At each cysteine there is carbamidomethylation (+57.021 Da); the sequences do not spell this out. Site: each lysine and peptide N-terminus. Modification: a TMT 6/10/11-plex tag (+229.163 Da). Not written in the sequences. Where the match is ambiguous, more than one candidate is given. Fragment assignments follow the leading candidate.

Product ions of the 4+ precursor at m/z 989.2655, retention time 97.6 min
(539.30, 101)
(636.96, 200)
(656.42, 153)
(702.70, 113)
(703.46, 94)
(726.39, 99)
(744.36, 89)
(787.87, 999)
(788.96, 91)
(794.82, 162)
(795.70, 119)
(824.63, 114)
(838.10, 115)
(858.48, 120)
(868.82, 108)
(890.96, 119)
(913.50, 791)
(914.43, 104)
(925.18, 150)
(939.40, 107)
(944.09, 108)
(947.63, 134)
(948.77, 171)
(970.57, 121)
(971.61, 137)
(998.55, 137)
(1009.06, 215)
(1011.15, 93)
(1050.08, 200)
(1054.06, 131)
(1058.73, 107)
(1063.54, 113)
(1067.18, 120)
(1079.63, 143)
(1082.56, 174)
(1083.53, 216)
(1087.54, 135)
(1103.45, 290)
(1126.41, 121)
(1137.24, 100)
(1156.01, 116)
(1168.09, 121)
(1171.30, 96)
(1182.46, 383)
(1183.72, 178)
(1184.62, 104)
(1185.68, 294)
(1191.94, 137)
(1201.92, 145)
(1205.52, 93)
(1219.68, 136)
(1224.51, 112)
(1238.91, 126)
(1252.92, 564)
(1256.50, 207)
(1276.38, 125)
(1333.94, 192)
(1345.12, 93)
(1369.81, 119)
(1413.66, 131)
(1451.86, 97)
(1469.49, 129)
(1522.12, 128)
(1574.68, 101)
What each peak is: 1087.54 [y17^2], 1201.92 [y19^2 +LD], 1345.12 [y22^2 +GQT], 656.42 [b4], 1451.86 [b12], 947.63 [b16^2], 1183.72 [b20^2], 890.96 [b15^2 or y22-18^3]
Rank 1: IEPSSSHVAEGQTLDLNCVVPGQAHAQVTWHK (highly likely)
Modifications: only the fixed ones | Monoisotopic mass: 3953.0260 Da | Precursor error: +1.8 ppm | Share of listed intensity explained: 10% | Observed mass: 3953.033 Da | Order not shown by the fragments: I1-S4, S5-E10, G11-Q12, L14-D15, N17-V20, P21-K32

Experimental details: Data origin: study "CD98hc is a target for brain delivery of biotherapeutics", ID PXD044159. Source species: Homo sapiens. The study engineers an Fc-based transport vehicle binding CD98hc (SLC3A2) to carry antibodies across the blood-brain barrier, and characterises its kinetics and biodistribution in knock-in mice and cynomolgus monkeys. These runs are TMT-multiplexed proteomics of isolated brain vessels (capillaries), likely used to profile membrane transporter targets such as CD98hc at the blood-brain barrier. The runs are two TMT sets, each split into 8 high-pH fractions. The digesting enzyme was trypsin. The peptide ions were fragmented by CID; the mass spectrometer was Orbitrap Fusion. MS2 resolution: low (0.5 m/z tolerance).